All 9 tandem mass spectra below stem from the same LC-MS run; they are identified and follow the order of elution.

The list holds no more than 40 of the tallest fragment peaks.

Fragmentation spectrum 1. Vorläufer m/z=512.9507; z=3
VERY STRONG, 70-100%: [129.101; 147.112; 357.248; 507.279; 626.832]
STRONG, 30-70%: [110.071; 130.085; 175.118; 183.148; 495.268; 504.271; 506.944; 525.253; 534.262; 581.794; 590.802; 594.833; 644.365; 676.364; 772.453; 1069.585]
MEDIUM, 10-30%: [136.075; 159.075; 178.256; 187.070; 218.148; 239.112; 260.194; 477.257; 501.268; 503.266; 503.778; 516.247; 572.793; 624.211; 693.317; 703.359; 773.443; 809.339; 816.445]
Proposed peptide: HTTKPAESQSIPIK
Confidence: 99%
Matched intensity: 52%; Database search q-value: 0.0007; Observed mass: 1535.830 Da
Assignments:
mz,ion
129.101,y1-H2O
507.279,parent-NH3+++
357.248,y3
147.112,y1
506.944,parent-H2O+++
525.253,b10-H2O++
590.802,b11++
130.085,y1-NH3
534.262,b10++
581.794,b11-H2O++
1069.585,y10
772.453,y7
110.071,immonium H
239.112,b2
260.194,y2

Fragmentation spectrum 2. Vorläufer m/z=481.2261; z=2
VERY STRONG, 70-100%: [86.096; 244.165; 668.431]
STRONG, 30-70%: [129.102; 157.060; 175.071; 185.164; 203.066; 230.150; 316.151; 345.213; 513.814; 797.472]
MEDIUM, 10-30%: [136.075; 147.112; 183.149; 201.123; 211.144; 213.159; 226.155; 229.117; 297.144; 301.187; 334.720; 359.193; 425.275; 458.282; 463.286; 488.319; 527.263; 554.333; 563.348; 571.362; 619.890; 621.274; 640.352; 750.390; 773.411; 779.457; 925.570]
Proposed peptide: FIHELC[+71.0371]E
Confidence: 90%
Observed mass: 960.438 Da
Assignments:
mz,ion
86.096,immonium L/I
527.263,b4
640.352,b5

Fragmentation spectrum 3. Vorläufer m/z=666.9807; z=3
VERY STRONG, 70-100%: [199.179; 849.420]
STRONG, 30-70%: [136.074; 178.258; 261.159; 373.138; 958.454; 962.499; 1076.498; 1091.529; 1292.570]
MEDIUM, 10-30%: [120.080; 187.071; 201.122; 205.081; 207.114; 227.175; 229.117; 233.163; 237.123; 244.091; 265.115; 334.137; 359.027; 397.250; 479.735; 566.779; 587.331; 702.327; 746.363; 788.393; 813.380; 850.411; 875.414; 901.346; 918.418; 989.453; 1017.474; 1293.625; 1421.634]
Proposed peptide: LLSTYESESNSFDEHIK
Confidence: 99%
Matched intensity: 29%; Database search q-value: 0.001; Observed mass: 1997.920 Da
Assignments:
mz,ion
199.179,a2
136.074,immonium Y
1076.498,y9
1292.570,y11
120.080,immonium F
875.414,y7
227.175,b2
918.418,b16-NH3++
397.250,y3
1421.634,y12
788.393,y6
989.453,y8

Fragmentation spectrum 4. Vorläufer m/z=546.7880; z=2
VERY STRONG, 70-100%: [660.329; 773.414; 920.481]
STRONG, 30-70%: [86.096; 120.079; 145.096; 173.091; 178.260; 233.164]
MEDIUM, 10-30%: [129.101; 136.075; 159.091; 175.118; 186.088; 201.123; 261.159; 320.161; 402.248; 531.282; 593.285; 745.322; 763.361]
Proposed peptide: TAFLEEVQR
Confidence: 99%
Matched intensity: 78%; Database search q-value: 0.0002; Observed mass: 1091.561 Da
Assignments:
mz,ion
660.329,y5
920.481,y7
773.414,y6
120.079,immonium F
145.096,a2
173.091,b2
86.096,immonium L/I
233.164,int FL-CO
531.282,y4
320.161,b3
175.118,y1
402.248,y3
261.159,int FL

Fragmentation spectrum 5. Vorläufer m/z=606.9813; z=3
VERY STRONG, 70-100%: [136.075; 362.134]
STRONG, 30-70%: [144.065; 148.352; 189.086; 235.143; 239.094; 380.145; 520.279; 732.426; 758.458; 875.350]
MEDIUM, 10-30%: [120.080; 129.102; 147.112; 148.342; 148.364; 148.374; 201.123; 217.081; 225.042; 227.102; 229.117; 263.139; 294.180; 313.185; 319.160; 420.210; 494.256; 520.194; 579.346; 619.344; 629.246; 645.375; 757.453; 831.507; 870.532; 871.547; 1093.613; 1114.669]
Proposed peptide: EC[+71.0371]QSQLDIVIVPEFK
Confidence: 90%
Observed mass: 1817.922 Da
Assignments:
mz,ion
520.279,y4
875.350,b7
732.426,y6
120.080,immonium F
619.344,y5
147.112,y1
129.102,y1-H2O
294.180,y2

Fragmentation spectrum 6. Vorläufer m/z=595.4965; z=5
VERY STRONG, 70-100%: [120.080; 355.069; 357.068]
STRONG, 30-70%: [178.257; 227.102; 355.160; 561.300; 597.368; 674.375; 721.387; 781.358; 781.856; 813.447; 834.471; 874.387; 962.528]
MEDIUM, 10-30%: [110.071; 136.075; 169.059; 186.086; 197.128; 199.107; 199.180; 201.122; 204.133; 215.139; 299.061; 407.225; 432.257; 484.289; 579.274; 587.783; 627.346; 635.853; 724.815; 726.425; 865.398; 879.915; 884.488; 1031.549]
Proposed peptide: GQDFHIAGESYAGHYIPVFASEILSHK
Confidence: 90%
Matched intensity: 29%; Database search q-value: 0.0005; Observed mass: 2972.446 Da
Assignments:
mz,ion
120.080,immonium F
813.447,y7
597.368,y5
484.289,y4
110.071,immonium H
136.075,immonium Y
186.086,b2
884.488,y8
407.225,y7++
726.425,y6
169.059,b2-NH3
1031.549,y9
865.398,b16-NH3++

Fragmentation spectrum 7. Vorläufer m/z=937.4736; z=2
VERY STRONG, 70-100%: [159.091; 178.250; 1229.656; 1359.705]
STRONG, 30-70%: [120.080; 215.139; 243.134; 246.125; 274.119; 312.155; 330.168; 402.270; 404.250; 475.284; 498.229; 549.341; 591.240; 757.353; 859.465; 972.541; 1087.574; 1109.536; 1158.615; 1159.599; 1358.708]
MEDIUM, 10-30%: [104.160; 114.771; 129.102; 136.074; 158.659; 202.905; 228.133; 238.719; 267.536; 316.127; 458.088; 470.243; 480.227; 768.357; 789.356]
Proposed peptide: ELSWEAADLFYFALAK
Confidence: 99%
Matched intensity: 58%; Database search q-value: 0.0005; Observed mass: 1872.933 Da
Assignments:
mz,ion
1229.656,y11
159.091,immonium W
1087.574,y9
1158.615,y10
215.139,a2
274.119,int SW
243.134,b2
312.155,b3-H2O
246.125,int SW-CO
1358.708,y12
330.168,b3
120.080,immonium F
498.229,b4-H2O
859.465,y7
402.270,y4
549.341,y5
972.541,y8
316.127,int WE
136.074,immonium Y
129.102,y1-H2O

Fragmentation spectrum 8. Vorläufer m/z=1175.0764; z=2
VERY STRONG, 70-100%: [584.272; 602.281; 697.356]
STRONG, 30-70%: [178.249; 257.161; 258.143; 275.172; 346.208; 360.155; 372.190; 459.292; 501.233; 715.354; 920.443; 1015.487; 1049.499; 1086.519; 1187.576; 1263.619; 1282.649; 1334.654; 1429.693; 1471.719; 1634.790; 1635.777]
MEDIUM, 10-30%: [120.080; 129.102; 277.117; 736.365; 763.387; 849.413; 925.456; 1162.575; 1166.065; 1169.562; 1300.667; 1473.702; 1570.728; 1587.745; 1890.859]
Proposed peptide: [-17.0265]-QIFETIYHATLEASC[+71.0371]ELAQK
Confidence: 90%
Observed mass: 2348.138 Da
Assignments:
mz,ion
584.272,b5-H2O
697.356,b6-H2O
602.281,b5
1015.487,b8
1334.654,y12
1429.693,b12
1471.719,y13
1086.519,b9
346.208,y3
1263.619,y11
715.354,b6
1187.576,b10
258.143,y2-NH3
372.190,b3
459.292,y4
1049.499,y9
1634.790,y14
920.443,y8
501.233,b4
1282.649,b11-H2O
275.172,y2
257.161,y2-H2O
1162.575,y10
849.413,y7
1890.859,b16
736.365,y13++
129.102,y1-H2O
1169.562,b10-H2O
1587.745,b14
277.117,int FE
1300.667,b11
1166.065,parent-H2O++
120.080,immonium F
1570.728,b14-NH3

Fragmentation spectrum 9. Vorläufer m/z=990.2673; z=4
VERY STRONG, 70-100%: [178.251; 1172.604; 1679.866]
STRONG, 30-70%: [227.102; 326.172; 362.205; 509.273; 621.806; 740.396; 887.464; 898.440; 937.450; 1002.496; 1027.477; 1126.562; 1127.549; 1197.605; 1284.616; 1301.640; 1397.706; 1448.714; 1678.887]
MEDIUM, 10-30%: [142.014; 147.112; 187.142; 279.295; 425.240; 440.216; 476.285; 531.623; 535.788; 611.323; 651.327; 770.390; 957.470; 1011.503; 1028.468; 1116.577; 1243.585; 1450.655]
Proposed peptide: KVASNEAEQLGDLTTLANPEVVPAIISAVENQFFSQK
Confidence: 90%
Matched intensity: 50%; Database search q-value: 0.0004; Observed mass: 3957.040 Da
Assignments:
mz,ion
1027.477,y8
898.440,y7
326.172,int PEV
1678.887,y15
1127.549,b11
1284.616,y11
362.205,y3
227.102,int PE
1197.605,y10
1126.562,y9
621.806,b12++
1397.706,y12
509.273,y4
611.323,b6-H2O
770.390,b15-H2O++
535.788,b10++
425.240,int PEVV
440.216,int NPEV
957.470,b9
147.112,y1

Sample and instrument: Experimental condition: organism: Saccharomyces cerevisiae. For digestion, trypsin was used. Fragmentation type: HCD.